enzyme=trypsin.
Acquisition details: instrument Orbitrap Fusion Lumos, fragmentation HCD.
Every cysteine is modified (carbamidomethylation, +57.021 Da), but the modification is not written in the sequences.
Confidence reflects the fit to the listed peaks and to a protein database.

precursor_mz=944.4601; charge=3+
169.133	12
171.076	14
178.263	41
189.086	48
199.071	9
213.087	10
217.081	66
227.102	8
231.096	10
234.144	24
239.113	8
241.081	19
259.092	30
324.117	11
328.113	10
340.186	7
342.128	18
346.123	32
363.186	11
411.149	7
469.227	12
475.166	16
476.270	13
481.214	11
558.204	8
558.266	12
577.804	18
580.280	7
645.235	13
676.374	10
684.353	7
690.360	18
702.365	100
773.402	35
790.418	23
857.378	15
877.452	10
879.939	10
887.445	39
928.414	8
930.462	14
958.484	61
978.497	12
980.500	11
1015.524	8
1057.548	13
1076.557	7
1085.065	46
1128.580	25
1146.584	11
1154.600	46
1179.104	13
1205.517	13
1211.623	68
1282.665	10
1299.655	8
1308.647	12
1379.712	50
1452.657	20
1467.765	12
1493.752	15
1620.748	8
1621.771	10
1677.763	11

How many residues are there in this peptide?
A total of 27 residues.

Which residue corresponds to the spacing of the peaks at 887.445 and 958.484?
The spacing of 71.039 matches alanine (A), whose residue mass is 71.037.

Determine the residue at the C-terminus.
Lysine, symbol K.

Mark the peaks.
| m/z | ion |
|---|---|
| 234.14 | y2 +SK |
| 363.19 | y3 +E |
| 476.27 | y4 +L |
| 702.37 | y6 +PE |
| 773.40 | y7 +A |
| 887.45 | y8 +N |
| 958.48 | y9 +A |
| 1057.55 | y10 +V |
| 1154.60 | y11 +P |
| 577.80 | y11++ |
| 1211.62 | y12 +G |
| 1282.67 | y13 +A |
| 1379.71 | y14 +P |
| 690.36 | y14++ |
| 1493.75 | y15 +N |
| 879.94 | y17++ +HQ |
| 930.46 | y18++ +T |
| 1085.07 | y21++ +PLV |
| 1128.58 | y22++ +S |
| 1179.10 | y23++ +T |
| 217.08 | b2 +SE |
| 346.12 | b3 +E |
| 475.17 | b4 +E |
| 1452.66 | b13 |
| 1620.75 | b15 +PA |
| 1677.76 | b16 +G |
| 684.35 | y6-H2O |
| 1076.56 | y21-NH3++ |
| 199.07 | b2-H2O |
| 328.11 | b3-H2O |
| 558.20 | b5-H2O |
| 645.24 | b6-H2O |
| 189.09 | a2 |
| 213.09 | int. ET-H2O |
| 227.10 | int. PE |
| 231.10 | int. ET |
| 239.11 | int. TH |
| 241.08 | int. EE-H2O |
| 259.09 | int. EE |
| 340.19 | int. PEL |
| 469.23 | int. PELE |
| 481.21 | int. THQN |
| 676.37 | int. PLVTHQ |

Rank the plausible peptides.
1. SEEETSPLVTHQNPAGPVANAPELESK, 99%